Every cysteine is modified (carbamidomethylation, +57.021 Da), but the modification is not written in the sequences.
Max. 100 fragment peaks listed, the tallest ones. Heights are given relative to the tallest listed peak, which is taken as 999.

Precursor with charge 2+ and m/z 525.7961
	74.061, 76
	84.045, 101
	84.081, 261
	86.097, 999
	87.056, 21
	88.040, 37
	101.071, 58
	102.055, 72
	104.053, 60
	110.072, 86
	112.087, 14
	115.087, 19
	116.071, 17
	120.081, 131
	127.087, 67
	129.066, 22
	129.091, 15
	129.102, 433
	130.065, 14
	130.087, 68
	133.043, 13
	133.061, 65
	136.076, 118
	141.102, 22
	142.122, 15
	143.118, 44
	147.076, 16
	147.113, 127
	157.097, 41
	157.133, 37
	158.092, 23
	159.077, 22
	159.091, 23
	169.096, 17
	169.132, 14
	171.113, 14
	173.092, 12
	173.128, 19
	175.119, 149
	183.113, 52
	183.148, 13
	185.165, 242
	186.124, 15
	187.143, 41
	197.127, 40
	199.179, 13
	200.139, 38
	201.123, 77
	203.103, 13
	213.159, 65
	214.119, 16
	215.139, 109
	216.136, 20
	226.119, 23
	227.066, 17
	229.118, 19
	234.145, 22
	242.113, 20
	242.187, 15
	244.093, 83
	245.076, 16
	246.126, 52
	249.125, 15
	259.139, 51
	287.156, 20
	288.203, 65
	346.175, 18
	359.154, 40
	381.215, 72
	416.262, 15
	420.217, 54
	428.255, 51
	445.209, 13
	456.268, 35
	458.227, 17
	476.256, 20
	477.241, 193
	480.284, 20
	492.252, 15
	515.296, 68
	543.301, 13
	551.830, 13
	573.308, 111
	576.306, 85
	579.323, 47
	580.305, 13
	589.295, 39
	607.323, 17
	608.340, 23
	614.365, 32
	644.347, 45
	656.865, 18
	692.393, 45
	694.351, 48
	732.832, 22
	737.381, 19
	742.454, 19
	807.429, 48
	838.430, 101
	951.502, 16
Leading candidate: VLTEQVFSK (0.99)
Chemical formula: C48H79N11O15; Error: +1.8 ppm; Matched intensity: 51%; Bond coverage: 8 of 8; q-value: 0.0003; Observed mass: 1049.578 Da; Stretches of unproven order: none
Peak identities: 147.113 -> y1, 234.145 -> y2, 381.215 -> y3, 480.284 -> y4, 608.340 -> y5, 737.381 -> y6, 838.430 -> y7, 951.502 -> y8, 476.256 -> y8^2, 213.159 -> b2, 129.102 -> y1-H2O, 130.087 -> y1-NH3, 216.136 -> y2-H2O, 185.165 -> a2, 359.154 -> TEQ internal, 458.227 -> TEQV internal, 74.061 -> Imm-T, 84.045 -> Imm-E-H2O, 84.081 -> Imm-K-NH3, 86.097 -> Imm-L/I, 101.071 -> Imm-Q, 102.055 -> Imm-E, 120.081 -> Imm-F

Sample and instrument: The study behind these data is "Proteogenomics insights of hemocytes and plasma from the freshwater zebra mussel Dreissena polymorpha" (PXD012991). The biological source of the sample is Dreissena polymorpha. Digestion protease: trypsin. Measurements were performed with Q Exactive as the instrument.